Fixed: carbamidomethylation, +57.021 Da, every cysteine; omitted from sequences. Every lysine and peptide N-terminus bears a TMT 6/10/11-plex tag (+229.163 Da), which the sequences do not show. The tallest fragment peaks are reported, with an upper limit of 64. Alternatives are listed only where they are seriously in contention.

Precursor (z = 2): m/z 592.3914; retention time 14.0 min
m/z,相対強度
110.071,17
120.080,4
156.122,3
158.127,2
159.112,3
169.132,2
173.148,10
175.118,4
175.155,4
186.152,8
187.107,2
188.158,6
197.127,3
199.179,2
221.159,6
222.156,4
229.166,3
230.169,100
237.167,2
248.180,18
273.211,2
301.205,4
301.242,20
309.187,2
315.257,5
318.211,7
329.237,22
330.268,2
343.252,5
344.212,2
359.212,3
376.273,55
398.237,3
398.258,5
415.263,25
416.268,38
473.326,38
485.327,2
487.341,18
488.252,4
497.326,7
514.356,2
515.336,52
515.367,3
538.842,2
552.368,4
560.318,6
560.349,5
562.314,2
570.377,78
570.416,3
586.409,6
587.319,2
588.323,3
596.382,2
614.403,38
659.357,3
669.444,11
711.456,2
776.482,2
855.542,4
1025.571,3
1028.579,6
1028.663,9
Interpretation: VSVVPPK (prob. 0.98)
Modified residues: only the fixed ones | Elemental formula: C50[13C]8H100N10[15N]2O13 | Calculated mass: 1182.7742 Da | Precursor error: -5.0 ppm | Share of listed intensity explained: 70% | Bonds covered: 6 of 6 | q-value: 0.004 | Order taken from the database: none
Matched peaks: internal SV-CO (159.112), internal VP-CO (169.132), internal SV (187.107), internal VP (197.127), whole tag (230.169), a1+ (301.242), b1+ (329.237), y1+ (376.273), b2-H2O+ (398.258), b2+ (416.268), y2+ (473.326), a3+ (487.341), b3-H2O+ (497.326), b3+ (515.336), y3-H2O+ (552.368), y3+ (570.377), a4+ (586.409), b4+ (614.403), y4+ (669.444), b5+ (711.456), y6+ (855.542)

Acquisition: Digested with trypsin. Tandem mass spectra were obtained by HCD.